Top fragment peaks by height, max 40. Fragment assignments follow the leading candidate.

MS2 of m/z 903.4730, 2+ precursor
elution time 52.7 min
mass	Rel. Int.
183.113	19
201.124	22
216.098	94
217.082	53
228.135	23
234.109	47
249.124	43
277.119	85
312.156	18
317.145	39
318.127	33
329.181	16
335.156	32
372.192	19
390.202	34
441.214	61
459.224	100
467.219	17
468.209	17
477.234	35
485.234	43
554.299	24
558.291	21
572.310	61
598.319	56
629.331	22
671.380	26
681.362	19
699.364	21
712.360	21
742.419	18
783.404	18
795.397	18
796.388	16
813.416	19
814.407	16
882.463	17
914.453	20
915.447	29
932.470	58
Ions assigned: 183.113 is internal LS-H2O, 201.124 is internal LS, 216.098 is y2-H2O, 217.082 is y2-NH3, 228.135 is internal NL, 234.109 is y2, 249.124 is a2, 277.119 is b2, 317.145 is y3-H2O, 318.127 is y3-NH3, 329.181 is internal NLT, 335.156 is y3, 372.192 is b3-H2O, 390.202 is b3, 459.224 is b4-H2O, 477.234 is b4, 485.234 is internal PSSVN, 572.310 is b5-H2O, 598.319 is internal PSSVNL, 671.380 is b6-H2O, 742.419 is b7-H2O, 914.453 is y9-H2O, 915.447 is y9-NH3, 932.470 is y9
Interpretation: EFLSIVANPSSVNLTNT (confidence 90%)
Formula: C79H128N20O28 | Monoisotopic mass: 1804.9207 Da | Precursor mass error: +6.0 ppm | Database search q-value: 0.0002 | Measured neutral mass: 1804.931 Da

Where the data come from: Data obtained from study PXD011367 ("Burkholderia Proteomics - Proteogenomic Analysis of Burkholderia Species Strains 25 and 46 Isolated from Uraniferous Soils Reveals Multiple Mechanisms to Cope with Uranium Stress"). Organism of origin: Burkholderia sp. H5.7(2011). Recorded for this sample: strain: SRS-46; genome: SAMN08567954; material: cells; treatment: untreated (no uranium); dose: 0 µM uranium; time: 1 day; medium: 4 M medium with 0.04% yeast extract. Proteins were subjected to digestion with trypsin. The mass spectrometer used for acquisition was Q Exactive.